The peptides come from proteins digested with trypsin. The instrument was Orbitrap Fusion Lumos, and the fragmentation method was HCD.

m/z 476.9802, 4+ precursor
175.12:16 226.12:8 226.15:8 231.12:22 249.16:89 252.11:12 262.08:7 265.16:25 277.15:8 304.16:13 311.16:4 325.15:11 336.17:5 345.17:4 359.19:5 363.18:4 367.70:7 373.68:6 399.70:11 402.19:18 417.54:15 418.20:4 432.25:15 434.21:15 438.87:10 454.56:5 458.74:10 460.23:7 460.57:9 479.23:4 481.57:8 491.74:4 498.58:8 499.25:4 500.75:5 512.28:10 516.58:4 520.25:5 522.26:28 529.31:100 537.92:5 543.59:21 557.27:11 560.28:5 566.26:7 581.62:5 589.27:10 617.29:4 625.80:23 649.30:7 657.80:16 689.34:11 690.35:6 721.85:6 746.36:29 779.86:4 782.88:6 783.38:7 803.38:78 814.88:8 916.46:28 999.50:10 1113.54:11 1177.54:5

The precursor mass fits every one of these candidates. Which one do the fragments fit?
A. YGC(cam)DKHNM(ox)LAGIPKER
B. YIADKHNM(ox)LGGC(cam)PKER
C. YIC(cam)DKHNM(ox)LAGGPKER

Answer: B, YIADKHNM(ox)LGGC(cam)PKER. The b and y ions that match come to 5 for A, 22 for B and 8 for C.

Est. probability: 99%
Assignments: 175.12: y1, 226.15: internal PK, 249.16: a2, 252.11: internal HN, 262.08: internal NM(ox), 265.16: y4^2, 277.15: b2, 304.16: y2, 336.17: y5-H2O^2, 345.17: y5^2, 373.68: y6^2, 402.19: y7^2, 432.25: y3, 438.87: y11^3, 458.74: y8^2, 481.57: y12^3, 512.28: y4-NH3, 529.31: y4, 543.59: y14^3, 557.27: y10-CH4SO^2, 589.27: y10^2, 625.80: y11-CH4SO^2, 657.80: y11^2, 689.34: y5, 721.85: y12^2, 746.36: y6, 782.88: y14-CH4SO^2, 783.38: y14-CH4SO^2 13C, 803.38: y7, 814.88: y14^2, 916.46: y8, 999.50: y9-CH4SO, 1113.54: y10-CH4SO, 1177.54: y10